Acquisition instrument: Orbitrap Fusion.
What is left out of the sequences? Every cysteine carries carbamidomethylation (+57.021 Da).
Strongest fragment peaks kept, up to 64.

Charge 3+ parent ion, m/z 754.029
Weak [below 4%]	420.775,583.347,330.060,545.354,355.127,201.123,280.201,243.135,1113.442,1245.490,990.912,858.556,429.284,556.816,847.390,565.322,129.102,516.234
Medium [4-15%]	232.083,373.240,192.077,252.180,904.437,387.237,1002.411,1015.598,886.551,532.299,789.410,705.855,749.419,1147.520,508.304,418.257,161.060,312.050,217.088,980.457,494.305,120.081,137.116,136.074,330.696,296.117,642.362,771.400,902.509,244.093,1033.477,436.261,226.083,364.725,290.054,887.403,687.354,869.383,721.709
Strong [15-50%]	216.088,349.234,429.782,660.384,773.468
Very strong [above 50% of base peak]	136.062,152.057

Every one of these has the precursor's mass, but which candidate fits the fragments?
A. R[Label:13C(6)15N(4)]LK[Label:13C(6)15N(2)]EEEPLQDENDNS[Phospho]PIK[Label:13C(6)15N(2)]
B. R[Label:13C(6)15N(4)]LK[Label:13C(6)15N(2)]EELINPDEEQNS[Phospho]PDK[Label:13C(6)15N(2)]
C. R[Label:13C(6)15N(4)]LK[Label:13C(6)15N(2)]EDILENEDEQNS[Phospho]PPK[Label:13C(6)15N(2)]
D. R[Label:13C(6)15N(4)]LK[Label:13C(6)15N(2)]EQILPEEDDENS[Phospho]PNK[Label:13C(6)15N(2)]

The answer is R[Label:13C(6)15N(4)]LK[Label:13C(6)15N(2)]EDILENEDEQNS[Phospho]PPK[Label:13C(6)15N(2)], option C.

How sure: 99%
Peaks accounted for: 349.234 [y3] | 660.384 [b5] | 773.468 [b6] | 252.180 [y2] | 904.437 [y8-H3PO4] | 387.237 [b6^2] | 1002.411 [y8] | 1015.598 [b8] | 886.551 [b7] | 532.299 [y5-H3PO4] | 789.410 [y7-H3PO4] | 1147.520 [y10-H3PO4] | 508.304 [b8^2] | 418.257 [y4-H3PO4] | 137.116 [y1-H2O] | 330.696 [b5^2] | 642.362 [b5-H2O] | 1033.477 [y9-H3PO4] | 687.354 [b11^2] | 545.354 [b4] | 280.201 [b2] | 1113.442 [y9-H2O] | 1245.490 [y10] | 858.556 [a7] | 556.816 [b9-NH3^2] | 565.322 [b9^2] | 516.234 [y4]